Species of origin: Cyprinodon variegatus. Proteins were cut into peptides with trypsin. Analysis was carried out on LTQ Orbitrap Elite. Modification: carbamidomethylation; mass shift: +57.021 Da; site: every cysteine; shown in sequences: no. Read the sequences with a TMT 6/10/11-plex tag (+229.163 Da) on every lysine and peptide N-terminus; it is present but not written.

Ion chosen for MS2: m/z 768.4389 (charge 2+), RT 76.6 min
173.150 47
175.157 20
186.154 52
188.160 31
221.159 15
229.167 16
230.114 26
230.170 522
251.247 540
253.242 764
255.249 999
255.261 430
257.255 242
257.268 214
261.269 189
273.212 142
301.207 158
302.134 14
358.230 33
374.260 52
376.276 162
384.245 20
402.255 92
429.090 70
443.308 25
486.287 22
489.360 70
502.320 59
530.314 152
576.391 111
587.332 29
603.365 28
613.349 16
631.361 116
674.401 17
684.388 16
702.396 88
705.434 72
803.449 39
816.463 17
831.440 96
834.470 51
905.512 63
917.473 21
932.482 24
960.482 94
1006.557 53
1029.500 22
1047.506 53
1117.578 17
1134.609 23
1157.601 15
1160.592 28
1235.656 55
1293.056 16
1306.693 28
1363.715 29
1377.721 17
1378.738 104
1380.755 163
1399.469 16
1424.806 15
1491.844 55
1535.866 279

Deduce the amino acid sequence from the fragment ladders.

Charge 2+ and m/z 768.4389 put the neutral mass of the precursor at 1534.863 Da.

y ions, from the C-terminus, starting at water plus a proton (19.018):
y1 376.276: +357.258 = K(+229.16)
y2 489.360: +113.084 = L/I
y3 576.391: +87.031 = S
y4 705.434: +129.043 = E
y5 834.470: +129.036 = E
y6 905.512: +71.042 = A
y7 1006.557: +101.045 = T
y8 1134.609: +128.052 = Q
y9 1235.656: +101.047 = T
From the last y ion up to MH+: 300.21 = A with the terminal +229.16

b ions in order from the N-terminus, measured from a proton (1.007):
b1 301.207: +300.200 = A with the terminal +229.16
b2 402.255: +101.048 = T
b3 530.314: +128.059 = Q
b4 631.361: +101.047 = T
b5 702.396: +71.035 = A
b6 831.440: +129.044 = E
b7 960.482: +129.042 = E
b8 1047.506: +87.024 = S
b9 1160.592: +113.086 = L/I
MH+ minus water minus the last b ion: 357.27 = K(+229.16)

The spectrum is assigned to ATQTAEESLK, calculated mass 1534.861 Da. Note that the steps do not separate L from I.

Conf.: 99%
Identified fragments: 376.28 (y1) | 489.36 (y2) | 576.39 (y3) | 705.43 (y4) | 834.47 (y5) | 905.51 (y6) | 1006.56 (y7) | 1134.61 (y8) | 1235.66 (y9) | 301.21 (b1) | 402.26 (b2) | 530.31 (b3) | 631.36 (b4) | 702.40 (b5) | 831.44 (b6) | 960.48 (b7) | 1047.51 (b8) | 1160.59 (b9) | 816.46 (y5-H2O) | 384.25 (b2-H2O) | 613.35 (b4-H2O) | 684.39 (b5-H2O) | 1029.50 (b8-H2O) | 273.21 (a1) | 374.26 (a2) | 502.32 (a3) | 603.37 (a4) | 674.40 (a5) | 803.45 (a6) | 932.48 (a7) | 1535.87 (prec) | 302.13 (int(TAE)) | 230.17 (cleaved tag)